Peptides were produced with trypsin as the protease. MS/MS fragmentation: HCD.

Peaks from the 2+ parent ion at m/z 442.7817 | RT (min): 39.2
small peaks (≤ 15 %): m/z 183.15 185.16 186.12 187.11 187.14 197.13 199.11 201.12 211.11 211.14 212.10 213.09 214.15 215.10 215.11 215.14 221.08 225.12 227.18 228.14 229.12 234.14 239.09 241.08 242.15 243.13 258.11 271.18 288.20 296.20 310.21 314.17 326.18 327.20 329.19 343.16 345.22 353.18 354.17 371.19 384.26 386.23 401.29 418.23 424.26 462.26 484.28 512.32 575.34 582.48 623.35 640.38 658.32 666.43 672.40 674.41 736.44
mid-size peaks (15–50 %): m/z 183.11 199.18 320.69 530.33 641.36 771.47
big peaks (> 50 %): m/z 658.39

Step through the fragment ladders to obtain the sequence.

Since the precursor at m/z 442.7817 has charge 2+, its neutral mass is 883.549 Da.

y ladder (C-terminus first), start = water + proton (19.018):
y2 288.20: +269.18 = tentatively L/I + R, order unknown
y3 401.29: +113.09 = L/I
y4 530.33: +129.04 = E
y5 658.39: +128.06 = Q
y6 771.47: +113.08 = L/I
Gap between the last y ion and the whole peptide (MH+): 113.09 = L/I

b series, N-terminal end first, starting from the mass of a proton (1.007):
b2 227.18: +226.17 = maybe L/I + L/I
b4 484.28: +257.10 = tentatively A + W, or E + Q, order unknown
Going from the last b ion to the whole peptide (MH+ minus water): 382.27 = a gap of unknown composition

That gives LLQEL{269.18}; these steps do not settle the rest. L = Leu or Ile.

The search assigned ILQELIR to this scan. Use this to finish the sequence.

The gap of 269.18 is IR, calculated 269.185.
Total: 883.549 Da calculated, 883.549 Da from the precursor.

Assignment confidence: 99%
Annotation: a2 at 199.18, LQ-CO internal at 214.15, EL-CO internal at 215.14, EL-H2O internal at 225.12, b2 at 227.18, LQ internal at 242.15, EL internal at 243.13, QE internal at 258.11, y2-NH3 at 271.18, y2 at 288.20, y5-H2O^2 at 320.69, LQE-H2O internal at 353.18, LQE internal at 371.19, y3-NH3 at 384.26, y3 at 401.29, b4 at 484.28, y4-H2O at 512.32, y4 at 530.33, y5-H2O at 640.38, y5-NH3 at 641.36, y5 at 658.39, y6 at 771.47
Likely interfering peptide: LPVLLDSK, 2+, precursor 442.78. Ions: b2 at 211.14, y2 at 234.14, b3 at 310.21, y4 at 462.26, y5 at 575.34, y6 at 674.41